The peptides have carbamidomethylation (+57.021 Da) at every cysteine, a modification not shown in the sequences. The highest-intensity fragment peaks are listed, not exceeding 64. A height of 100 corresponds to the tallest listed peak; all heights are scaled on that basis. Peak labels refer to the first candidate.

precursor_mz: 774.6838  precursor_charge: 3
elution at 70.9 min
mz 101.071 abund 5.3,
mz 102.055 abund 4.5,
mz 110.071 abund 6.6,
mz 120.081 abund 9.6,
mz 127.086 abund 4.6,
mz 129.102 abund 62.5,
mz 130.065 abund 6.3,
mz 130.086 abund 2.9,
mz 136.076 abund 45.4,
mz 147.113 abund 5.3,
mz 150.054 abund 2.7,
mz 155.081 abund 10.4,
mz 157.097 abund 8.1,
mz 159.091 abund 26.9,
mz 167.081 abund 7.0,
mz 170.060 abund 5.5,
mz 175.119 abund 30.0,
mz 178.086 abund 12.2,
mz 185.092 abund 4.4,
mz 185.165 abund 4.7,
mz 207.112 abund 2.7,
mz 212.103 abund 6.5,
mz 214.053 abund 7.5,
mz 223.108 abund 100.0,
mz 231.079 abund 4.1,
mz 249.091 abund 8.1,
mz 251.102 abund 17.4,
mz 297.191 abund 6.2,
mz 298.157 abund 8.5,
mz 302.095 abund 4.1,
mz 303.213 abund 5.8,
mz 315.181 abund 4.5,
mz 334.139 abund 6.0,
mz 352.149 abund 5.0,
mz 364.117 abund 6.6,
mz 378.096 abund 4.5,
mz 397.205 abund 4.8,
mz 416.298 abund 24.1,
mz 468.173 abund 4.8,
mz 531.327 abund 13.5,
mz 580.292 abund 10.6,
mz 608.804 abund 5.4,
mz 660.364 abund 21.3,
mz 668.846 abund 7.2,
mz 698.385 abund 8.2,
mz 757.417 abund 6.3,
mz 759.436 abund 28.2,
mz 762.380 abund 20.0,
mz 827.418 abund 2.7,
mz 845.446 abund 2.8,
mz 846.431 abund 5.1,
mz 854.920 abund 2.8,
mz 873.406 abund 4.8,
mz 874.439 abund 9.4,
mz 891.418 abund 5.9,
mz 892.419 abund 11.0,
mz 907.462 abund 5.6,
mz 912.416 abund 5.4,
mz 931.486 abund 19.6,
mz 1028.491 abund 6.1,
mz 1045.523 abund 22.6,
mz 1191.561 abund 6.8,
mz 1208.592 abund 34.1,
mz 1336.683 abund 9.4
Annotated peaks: 102.055 = imm. E | 136.076 = imm. Y | 159.091 = imm. W | 175.119 = y1 | 223.108 = a2 | 231.079 = int. TM[+15.9949]-H2O | 249.091 = int. TM[+15.9949] | 251.102 = b2 | 302.095 = int. DDA | 303.213 = y2 | 315.181 = int. WK | 334.139 = b3-H2O | 352.149 = b3 | 364.117 = int. TM[+15.9949]D | 378.096 = int. M[+15.9949]DD | 416.298 = y3 | 531.327 = y4 | 660.364 = y5 | 668.846 = y11++ | 759.436 = y6 | 854.920 = y14++ | 931.486 = y8 | 1028.491 = y9-NH3 | 1045.523 = y9 | 1191.561 = y10-NH3 | 1208.592 = y10 | 1336.683 = y11
Likeliest peptide: SYTM[+15.9949]DDAWKYNGDVEDIKR - confident, 99%
PTMs: oxidation on M4
Calculated mass: 2321.0270 Da
Mass error: +1.1 ppm
Share of listed intensity explained: 61%
Cleavages seen: 13 of 18
Protein's organism: Homo sapiens
Neutral mass: 2321.030 Da
Order not shown by the fragments: S1-Y2, M4-D5, D6-W8, G12-D13

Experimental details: The sample derives from Homo sapiens. The sample: material: primary fibroblasts; treatment: untreated control; extract: nuclear protein fraction; method: LC-MS/MS Q Exactive, data-dependent, label-free. Digestion: trypsin. The fragmentation method was HCD.